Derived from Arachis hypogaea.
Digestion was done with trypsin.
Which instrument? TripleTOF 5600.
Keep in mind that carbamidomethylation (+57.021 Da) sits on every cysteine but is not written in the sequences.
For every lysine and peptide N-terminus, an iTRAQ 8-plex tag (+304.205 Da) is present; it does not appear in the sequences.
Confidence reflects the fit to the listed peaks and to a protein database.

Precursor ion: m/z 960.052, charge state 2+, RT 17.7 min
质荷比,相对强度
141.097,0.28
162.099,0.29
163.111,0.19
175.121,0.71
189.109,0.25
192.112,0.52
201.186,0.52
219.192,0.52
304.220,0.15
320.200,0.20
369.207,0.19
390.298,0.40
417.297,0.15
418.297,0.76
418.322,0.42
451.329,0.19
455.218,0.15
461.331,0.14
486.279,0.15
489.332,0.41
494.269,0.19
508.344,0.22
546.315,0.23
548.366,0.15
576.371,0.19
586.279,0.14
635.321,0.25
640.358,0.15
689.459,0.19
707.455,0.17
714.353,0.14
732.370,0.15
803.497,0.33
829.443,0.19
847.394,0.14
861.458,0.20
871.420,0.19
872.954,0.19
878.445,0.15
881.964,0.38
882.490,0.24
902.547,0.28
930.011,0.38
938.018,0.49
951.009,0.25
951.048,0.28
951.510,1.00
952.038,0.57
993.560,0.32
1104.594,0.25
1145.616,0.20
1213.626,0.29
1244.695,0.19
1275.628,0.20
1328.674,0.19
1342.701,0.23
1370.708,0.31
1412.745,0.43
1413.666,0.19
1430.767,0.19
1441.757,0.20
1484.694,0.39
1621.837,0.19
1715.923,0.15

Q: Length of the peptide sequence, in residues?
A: The peptide is 14 residues long.

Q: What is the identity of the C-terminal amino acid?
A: Arginine, symbol R.

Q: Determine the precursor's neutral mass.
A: 1918.089 Da, the result of (m/z minus 1.00728) times 2.

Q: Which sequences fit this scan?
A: LASINVENVETNRR [0.99]

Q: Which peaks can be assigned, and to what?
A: 175.121: y1; 390.298: a1; 418.297: b1; 461.331: a2; 489.332: b2; 546.315: y4; 548.366: a3; 576.371: b3; 689.459: b4; 803.497: b5; 902.547: b6; 951.048: precursor-18^2; 951.510: precursor-17^2; 1244.695: b9; 1412.745: y12-18

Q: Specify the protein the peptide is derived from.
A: Fructose-bisphosphate aldolase (Ahy_B06g083092, A0A444YP93), residues 40 to 53 (not unique: other genes encoding it, 1).

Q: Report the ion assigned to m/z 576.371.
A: That's b3 at m/z 576.371, in other words the first 3 residues (LAS), charge 1+.